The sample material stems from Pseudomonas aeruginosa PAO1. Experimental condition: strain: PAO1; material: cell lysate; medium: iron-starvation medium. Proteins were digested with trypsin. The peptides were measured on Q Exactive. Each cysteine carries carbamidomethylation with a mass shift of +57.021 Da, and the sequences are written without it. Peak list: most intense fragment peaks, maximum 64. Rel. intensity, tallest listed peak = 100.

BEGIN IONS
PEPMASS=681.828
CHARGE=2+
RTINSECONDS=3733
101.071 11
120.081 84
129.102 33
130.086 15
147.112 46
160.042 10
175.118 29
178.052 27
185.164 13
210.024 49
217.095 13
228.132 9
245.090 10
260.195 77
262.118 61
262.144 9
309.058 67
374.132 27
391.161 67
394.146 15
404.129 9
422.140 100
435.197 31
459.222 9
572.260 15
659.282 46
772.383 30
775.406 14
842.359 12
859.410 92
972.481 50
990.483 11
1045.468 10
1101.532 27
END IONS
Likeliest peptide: FNEISLSHCQK
ID confidence: 99%
Chemical formula: C58H91N17O19S | Explained intensity: 57% | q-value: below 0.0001 | Protein's organism: Pseudomonas aeruginosa | Precursor neutral mass: 1361.641 Da | Residues the ladder does not order: F1-N2, C9-Q10
Peak annotations: Q immonium at 101.071 | F immonium at 120.081 | y_1-H2O at 129.102 | y_1-NH3 at 130.086 | y_1 at 147.112 | b_2-NH3 at 245.090 | b_2 at 262.118 | b_3-NH3 at 374.132 | b_3 at 391.161 | y_3 at 435.197 | y_4 at 572.260 | y_5 at 659.282 | y_6 at 772.383 | y_7 at 859.410 | y_8 at 972.481 | y_9 at 1101.532